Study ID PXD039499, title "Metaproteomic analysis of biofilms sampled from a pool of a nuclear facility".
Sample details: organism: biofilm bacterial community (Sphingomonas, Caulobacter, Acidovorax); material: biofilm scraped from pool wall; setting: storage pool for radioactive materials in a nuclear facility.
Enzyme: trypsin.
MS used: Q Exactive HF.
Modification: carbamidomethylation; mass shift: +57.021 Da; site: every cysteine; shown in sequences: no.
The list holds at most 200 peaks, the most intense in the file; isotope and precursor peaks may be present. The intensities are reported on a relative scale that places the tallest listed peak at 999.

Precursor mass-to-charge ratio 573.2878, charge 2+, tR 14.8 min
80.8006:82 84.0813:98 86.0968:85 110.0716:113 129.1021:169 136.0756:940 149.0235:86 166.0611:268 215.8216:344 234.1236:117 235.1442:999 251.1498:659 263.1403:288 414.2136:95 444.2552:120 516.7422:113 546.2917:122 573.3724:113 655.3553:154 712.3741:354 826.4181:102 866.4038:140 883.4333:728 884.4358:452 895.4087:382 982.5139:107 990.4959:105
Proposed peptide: YVGNGPNPATR
How sure: 0.99
PTMs: none; Chemical formula: C49H76N16O16; Calculated monoisotopic mass: 1144.5625 Da; Precursor error: -1.3 ppm; Intensity explained: 60%; Bond coverage: 6 of 10; Observed mass: 1144.561 Da; Stretches of unproven order: P6-N7, P8-R11
Peak labels: 444.2552 (y4), 655.3553 (y6), 712.3741 (y7), 826.4181 (y8), 883.4333 (y9), 982.5139 (y10), 263.1403 (b2), 866.4038 (y9-17), 235.1442 (a2), 136.0756 (imm. Y), 884.4358 (y9 iso1)